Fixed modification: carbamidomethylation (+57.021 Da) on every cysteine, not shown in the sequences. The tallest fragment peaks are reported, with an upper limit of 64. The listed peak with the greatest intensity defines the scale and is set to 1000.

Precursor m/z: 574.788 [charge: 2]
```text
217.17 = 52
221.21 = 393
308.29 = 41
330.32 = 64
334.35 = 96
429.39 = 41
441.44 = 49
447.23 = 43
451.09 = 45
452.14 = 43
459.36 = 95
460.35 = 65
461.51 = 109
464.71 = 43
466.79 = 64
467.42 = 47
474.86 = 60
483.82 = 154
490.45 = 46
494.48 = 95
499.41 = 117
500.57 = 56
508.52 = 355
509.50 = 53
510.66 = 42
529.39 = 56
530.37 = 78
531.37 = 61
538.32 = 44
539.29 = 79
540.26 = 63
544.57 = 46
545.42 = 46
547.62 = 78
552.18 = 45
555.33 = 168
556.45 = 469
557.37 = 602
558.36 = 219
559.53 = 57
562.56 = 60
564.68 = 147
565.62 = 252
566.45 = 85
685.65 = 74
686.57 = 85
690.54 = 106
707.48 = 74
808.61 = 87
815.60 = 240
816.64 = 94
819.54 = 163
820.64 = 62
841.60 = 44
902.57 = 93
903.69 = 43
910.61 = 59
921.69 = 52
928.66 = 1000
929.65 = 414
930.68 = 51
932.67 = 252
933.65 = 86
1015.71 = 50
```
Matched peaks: {"y2 +SD": 221.21, "y3 +I": 334.35, "y5 +DI": 562.56, "y6 +K": 690.54, "y7 +E": 819.54, "y8 +L": 932.67, "b2 +TD": 217.17, "b3 +L": 330.32, "b4 +E": 459.36, "b7 +KDI": 815.60, "b8 +I": 928.66, "b9 +S": 1015.71, "b9^2": 508.52, "y4-H2O": 429.39, "b4-H2O": 441.44, "b8-H2O": 910.61, "b7 13C": 816.64, "y7 13C": 820.64, "b8 13C": 929.65, "y8 13C": 933.65}
Peptide: TDLEKDIISD
Estimated confidence: 0.99
Molecular formula: C48H81N11O21
Explained intensity: 46%
Residues the ladder does not order: T1-D2, D6-I7

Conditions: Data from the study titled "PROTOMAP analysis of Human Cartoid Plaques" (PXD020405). Organism(s): Homo sapiens. Sample details: material: carotid atherosclerotic plaque tissue; clinical group: carotid atherosclerosis; method: SDS-PAGE in-gel tryptic digest, label-free LC-MS/MS; fraction: gel band 15. Protein cleavage by trypsin. Method used for fragmentation: CID. Fragments were measured at unit resolution, so match them within 0.5 m/z.